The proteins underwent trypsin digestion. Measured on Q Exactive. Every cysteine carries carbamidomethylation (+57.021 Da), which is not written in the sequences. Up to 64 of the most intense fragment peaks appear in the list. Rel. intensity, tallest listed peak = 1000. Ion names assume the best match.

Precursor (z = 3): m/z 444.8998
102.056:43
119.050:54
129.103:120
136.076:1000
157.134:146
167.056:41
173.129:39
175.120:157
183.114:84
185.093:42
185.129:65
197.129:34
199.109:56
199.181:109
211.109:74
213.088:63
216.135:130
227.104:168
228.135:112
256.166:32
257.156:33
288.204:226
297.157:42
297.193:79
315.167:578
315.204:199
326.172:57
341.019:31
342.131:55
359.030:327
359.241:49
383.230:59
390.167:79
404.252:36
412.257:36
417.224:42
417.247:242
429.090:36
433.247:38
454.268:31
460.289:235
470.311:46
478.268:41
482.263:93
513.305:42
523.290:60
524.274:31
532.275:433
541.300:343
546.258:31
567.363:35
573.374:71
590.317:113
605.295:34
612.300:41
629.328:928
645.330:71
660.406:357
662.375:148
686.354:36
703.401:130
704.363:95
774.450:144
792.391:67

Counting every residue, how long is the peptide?
It has 11 residues.

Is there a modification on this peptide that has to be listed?
No, none.

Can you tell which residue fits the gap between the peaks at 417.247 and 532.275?
The residue matching the gap of 115.028 is aspartate (D), residue mass 115.027.

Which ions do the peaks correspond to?
175.120 y1
288.204 y2
417.247 y3
532.275 y4
629.328 y5
315.167 y5++
792.391 y6
216.135 b2
315.204 b3
412.257 b4
541.300 b5
704.363 b6
612.300 y5-NH3
199.109 b2-NH3
297.193 b3-H2O
523.290 b5-H2O
524.274 b5-NH3
686.354 b6-H2O
513.305 a5
185.093 internal PD-CO
197.129 internal VP
213.088 internal PD
227.104 internal PE
326.172 internal VPE
342.131 internal PDE
390.167 internal PEY
454.268 internal KVPE
102.056 Imm-E
136.076 Imm-Y

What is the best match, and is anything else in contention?
  SKVPEYPDELR, 0.99

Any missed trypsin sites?
1, located after K2.

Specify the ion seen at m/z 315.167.
m/z 315.167: y5++, the last 5 residues (PDELR), charge 2+.

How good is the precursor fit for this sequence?
Expected m/z 444.8980; deviation +4.1 ppm.